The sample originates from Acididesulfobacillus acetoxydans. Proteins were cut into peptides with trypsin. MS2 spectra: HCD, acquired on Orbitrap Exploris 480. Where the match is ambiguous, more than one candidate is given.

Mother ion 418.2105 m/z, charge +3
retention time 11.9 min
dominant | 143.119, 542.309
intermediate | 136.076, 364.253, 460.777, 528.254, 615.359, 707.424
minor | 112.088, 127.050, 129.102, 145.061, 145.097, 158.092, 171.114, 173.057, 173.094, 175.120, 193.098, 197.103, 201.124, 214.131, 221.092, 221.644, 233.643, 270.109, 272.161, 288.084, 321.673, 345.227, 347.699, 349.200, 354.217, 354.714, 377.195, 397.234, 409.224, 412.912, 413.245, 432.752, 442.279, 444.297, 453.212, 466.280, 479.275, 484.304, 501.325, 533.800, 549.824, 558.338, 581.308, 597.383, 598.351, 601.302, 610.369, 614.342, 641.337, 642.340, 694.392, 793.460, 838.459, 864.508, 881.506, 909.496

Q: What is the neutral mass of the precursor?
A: The neutral mass is 1251.610 Da, from (m/z − 1.00728) × 3.

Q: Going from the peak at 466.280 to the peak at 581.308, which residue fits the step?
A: Measured gap 115.028 versus residue mass 115.027: a match to aspartate (D).

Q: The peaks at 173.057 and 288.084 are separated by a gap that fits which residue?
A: Gap: 115.027 | Match: aspartate (D) | Residue mass: 115.027

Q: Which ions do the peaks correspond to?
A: immonium R-NH3 = 112.088, y(1)-H2O = 129.102, immonium Y = 136.076, a(2) = 145.061, b(2) = 173.057, y(3)++ = 233.643, b(3) = 288.084, y(5)++ = 347.699, y(6)++ = 397.234, y(7)++ = 432.752, y(3) = 466.280, y(4) = 581.308, y(5) = 694.392, y(6) = 793.460

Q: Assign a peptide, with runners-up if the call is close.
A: DGDTAVIDYRK
Probability: 0.90
Not ruled out: n/a
Probable co-eluting peptide: GYGGGVIGR, 2+, precursor 418.22. Ions: y(1) = 175.120, b(2) = 221.092, y(3) = 345.227, y(4) = 444.297, y(6) = 558.338, y(7) = 615.359